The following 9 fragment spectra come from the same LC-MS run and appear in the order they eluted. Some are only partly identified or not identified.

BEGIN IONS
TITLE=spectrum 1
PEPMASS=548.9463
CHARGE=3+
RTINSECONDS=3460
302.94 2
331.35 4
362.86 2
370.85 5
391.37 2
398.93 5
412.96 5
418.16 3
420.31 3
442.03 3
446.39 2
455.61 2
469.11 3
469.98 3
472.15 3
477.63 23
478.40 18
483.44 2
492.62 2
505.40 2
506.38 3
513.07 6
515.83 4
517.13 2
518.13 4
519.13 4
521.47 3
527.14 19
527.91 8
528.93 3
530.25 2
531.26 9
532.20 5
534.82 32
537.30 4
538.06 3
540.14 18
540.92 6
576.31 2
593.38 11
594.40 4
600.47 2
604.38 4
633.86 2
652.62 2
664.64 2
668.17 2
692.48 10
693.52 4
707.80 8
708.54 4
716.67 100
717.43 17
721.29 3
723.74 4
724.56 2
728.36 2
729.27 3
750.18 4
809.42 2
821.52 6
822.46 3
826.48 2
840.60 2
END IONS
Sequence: (+43.01)-GIPRHGYEVFQNGK (very likely)
Cleavages seen: 6 of 13; Protein's organism: Bacillus subtilis; Residues the ladder does not order: G1-I2, P3-H5, G6-Y7, Q11-K14
Fragment assignments: {"716.67": "y12²⁺", "477.63": "b8²⁺", "527.14": "b9²⁺", "593.38": "y5", "692.48": "y6", "707.80": "y12-H2O²⁺ or y12-NH3²⁺", "821.52": "y7", "693.52": "y6 M+1", "594.40": "y5 M+1", "604.38": "b5", "822.46": "y7 M+1", "446.39": "y4"}

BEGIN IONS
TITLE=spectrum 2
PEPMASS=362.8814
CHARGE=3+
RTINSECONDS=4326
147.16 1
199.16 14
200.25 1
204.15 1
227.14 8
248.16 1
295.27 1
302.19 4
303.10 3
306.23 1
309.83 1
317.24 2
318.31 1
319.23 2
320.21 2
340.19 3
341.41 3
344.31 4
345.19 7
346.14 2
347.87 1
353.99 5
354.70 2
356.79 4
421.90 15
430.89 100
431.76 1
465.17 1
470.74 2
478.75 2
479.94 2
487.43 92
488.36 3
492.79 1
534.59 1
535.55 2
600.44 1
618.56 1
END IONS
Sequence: no peptide assigned

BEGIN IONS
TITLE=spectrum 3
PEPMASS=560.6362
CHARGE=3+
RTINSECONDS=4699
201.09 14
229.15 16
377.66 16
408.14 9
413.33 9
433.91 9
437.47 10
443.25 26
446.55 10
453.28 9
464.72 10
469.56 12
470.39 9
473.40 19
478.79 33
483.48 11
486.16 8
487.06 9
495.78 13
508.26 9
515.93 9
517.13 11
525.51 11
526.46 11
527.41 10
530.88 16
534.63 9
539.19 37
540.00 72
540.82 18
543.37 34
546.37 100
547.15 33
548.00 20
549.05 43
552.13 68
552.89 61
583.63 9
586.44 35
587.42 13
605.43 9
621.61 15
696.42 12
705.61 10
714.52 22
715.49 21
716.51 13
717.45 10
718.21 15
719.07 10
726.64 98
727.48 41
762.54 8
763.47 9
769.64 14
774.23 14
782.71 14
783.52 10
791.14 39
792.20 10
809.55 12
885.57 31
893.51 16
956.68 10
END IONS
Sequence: VEDK(+43.01)HVDVEIINVK (long shot) or VEDK(+43.01)HVDVEILNVK (long shot) or (+43.01)-VEDKHVDVEIINVK (long shot)
Fragment assignments for the leading candidate: {"726.64": "y12²⁺", "791.14": "y13²⁺", "586.44": "y5", "473.40": "y4", "229.15": "b2", "201.09": "a2", "587.42": "y5 M+1", "483.48": "b8²⁺", "408.14": "y7²⁺", "433.91": "b7²⁺", "583.63": "y10²⁺"}

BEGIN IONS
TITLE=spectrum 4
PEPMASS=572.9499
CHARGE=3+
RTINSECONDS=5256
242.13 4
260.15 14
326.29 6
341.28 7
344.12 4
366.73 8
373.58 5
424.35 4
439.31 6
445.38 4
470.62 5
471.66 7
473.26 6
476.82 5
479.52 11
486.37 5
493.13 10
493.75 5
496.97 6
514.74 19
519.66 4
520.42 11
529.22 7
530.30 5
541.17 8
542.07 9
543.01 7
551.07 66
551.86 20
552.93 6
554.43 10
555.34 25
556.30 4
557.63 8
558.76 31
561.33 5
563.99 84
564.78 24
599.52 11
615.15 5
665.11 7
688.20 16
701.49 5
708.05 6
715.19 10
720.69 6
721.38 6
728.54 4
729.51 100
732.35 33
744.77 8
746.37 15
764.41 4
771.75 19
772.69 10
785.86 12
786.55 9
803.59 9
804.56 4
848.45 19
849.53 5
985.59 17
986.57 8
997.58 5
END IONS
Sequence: (+43.01)-GELTRTFHPDMEIK (very likely)
Cleavages seen: 9 of 13; Protein's organism: Bacillus subtilis; Residues the ladder does not order: G1-E2, T4-T6, M11-E12
Fragment assignments: {"729.51": "b12²⁺", "732.35": "y6", "848.45": "b7", "985.59": "b8", "688.20": "y11²⁺", "260.15": "y2", "785.86": "b13²⁺", "520.42": "y4", "599.52": "b10²⁺", "493.13": "b8²⁺", "542.07": "b9²⁺", "986.57": "b8 M+1", "744.77": "y12²⁺", "701.49": "b6", "849.53": "b7 M+1"}

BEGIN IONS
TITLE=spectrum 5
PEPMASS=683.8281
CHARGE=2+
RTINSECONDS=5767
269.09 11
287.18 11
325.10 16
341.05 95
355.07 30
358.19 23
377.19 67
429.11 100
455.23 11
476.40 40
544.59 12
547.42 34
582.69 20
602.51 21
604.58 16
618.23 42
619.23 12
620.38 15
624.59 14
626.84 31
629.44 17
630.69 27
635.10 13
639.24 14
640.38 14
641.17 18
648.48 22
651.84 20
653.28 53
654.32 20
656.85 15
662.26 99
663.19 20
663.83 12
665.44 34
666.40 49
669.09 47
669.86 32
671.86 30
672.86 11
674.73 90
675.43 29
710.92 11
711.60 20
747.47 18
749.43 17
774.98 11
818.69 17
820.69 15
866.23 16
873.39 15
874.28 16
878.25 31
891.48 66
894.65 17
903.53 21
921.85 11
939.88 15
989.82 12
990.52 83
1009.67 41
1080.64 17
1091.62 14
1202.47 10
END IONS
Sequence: (+43.01)-ATAADFEAAVTEK (likely)
Fragment assignments: {"674.73": "parent-H2O²⁺", "990.52": "b10", "377.19": "y3", "891.48": "b9", "618.23": "y6", "1009.67": "y9", "476.40": "y4", "547.42": "y5", "626.84": "y12²⁺", "358.19": "b4", "747.47": "y7", "894.65": "y8", "1080.64": "y10", "749.43": "b7", "620.38": "b6", "873.39": "b9-H2O", "1091.62": "b11", "619.23": "y6 M+1", "269.09": "b3-H2O", "455.23": "b5-H2O", "287.18": "b3", "1202.47": "b12-H2O"}

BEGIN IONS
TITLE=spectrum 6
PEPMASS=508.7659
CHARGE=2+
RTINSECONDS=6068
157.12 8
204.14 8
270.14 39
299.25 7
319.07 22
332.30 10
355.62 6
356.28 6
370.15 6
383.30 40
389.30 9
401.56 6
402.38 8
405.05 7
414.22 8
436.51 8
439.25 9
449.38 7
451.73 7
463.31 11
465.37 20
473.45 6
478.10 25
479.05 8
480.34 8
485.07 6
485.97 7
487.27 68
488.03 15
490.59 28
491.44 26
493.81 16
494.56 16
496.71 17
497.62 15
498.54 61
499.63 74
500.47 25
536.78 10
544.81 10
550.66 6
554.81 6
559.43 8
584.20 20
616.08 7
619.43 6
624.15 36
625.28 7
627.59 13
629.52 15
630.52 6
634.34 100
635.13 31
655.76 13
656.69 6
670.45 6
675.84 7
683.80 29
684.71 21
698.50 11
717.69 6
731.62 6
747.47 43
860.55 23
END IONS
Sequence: no reliable match

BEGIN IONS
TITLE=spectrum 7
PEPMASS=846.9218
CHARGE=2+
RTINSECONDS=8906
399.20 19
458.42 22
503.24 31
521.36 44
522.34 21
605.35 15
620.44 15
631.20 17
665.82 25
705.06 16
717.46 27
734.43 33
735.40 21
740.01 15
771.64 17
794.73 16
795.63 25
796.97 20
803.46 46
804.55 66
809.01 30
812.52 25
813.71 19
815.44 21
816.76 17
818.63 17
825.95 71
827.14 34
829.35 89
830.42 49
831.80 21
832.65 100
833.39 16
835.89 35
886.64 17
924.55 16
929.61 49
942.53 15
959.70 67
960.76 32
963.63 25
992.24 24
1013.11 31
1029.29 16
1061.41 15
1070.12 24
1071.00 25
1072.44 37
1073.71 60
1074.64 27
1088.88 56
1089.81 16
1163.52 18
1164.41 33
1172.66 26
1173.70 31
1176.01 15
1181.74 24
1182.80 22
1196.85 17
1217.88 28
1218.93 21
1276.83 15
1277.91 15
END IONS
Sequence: (+43.01)-ELIISMDEVVGTTDK (toss-up)
Fragment assignments: {"1073.71": "b9", "521.36": "y5", "1074.64": "b9 M+1", "1172.66": "b10", "963.63": "y9", "1181.74": "y11", "1182.80": "y11 M+1", "522.34": "y5 M+1", "399.20": "b3", "620.44": "y6"}

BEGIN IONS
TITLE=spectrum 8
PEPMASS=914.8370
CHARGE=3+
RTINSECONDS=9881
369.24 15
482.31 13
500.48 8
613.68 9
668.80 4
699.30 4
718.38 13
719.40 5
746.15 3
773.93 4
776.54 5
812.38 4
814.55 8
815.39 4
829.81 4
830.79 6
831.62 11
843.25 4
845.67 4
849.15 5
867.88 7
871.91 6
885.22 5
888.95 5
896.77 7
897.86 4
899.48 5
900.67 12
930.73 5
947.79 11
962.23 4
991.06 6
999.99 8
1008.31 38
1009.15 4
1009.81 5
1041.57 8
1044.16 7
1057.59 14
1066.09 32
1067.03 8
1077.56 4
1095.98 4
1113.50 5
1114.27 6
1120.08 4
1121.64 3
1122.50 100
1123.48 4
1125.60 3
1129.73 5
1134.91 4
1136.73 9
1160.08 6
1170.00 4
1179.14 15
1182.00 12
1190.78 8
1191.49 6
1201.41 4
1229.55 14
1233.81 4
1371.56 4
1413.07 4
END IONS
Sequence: (+43.01)-ELTILDPALGTGNLLFTVLNQLSEK (toss-up)
Fragment assignments: {"1122.50": "y21²⁺", "1008.31": "y19²⁺", "1179.14": "y22²⁺", "369.24": "b3-H2O", "1229.55": "y23²⁺", "482.31": "b4-H2O", "1182.00": "b22-H2O²⁺", "831.62": "y7", "947.79": "b18-H2O²⁺", "613.68": "b5", "814.55": "y7-NH3", "500.48": "b4", "867.88": "y16²⁺", "896.77": "b8", "1009.81": "b9", "930.73": "y8", "897.86": "b8 M+1", "815.39": "y7-NH3 M+1"}

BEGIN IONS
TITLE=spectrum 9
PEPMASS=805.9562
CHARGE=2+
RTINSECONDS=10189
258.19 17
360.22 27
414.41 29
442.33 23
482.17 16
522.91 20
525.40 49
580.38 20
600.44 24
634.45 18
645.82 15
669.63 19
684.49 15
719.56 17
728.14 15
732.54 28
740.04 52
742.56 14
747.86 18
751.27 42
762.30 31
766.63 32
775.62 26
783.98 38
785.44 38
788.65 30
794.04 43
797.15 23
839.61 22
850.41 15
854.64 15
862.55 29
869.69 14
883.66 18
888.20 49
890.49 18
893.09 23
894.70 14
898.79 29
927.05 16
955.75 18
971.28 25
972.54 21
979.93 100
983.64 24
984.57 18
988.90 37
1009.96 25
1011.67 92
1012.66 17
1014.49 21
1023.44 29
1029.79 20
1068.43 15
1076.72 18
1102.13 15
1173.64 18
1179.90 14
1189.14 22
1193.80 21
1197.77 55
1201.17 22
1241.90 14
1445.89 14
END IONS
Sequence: (+43.01)-IVSVTLELLGEPALN (very likely)
Cleavages seen: 6 of 14; Protein's organism: Bacillus subtilis; Residues the ladder does not order: I1-V4, T5-L6, G10-E11, P12-N15
Fragment assignments: {"1011.67": "b9", "1197.77": "b11", "525.40": "b5-H2O", "785.44": "b7", "414.41": "y4 or a4", "898.79": "b8", "600.44": "y6", "797.15": "parent-H2O²⁺", "442.33": "b4", "955.75": "y9", "1012.66": "b9 M+1", "1179.90": "b11-H2O"}

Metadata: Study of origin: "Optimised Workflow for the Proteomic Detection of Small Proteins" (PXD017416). Biological source: Bacillus subtilis subsp. subtilis str. 168. Recorded for this sample: strain: 168 trp+; material: cells; extract: Lys-C digest; method: LTQ Orbitrap Elite, CID. Note that fragmentation was by CID. Expect fragment mass errors of up to 0.5 m/z.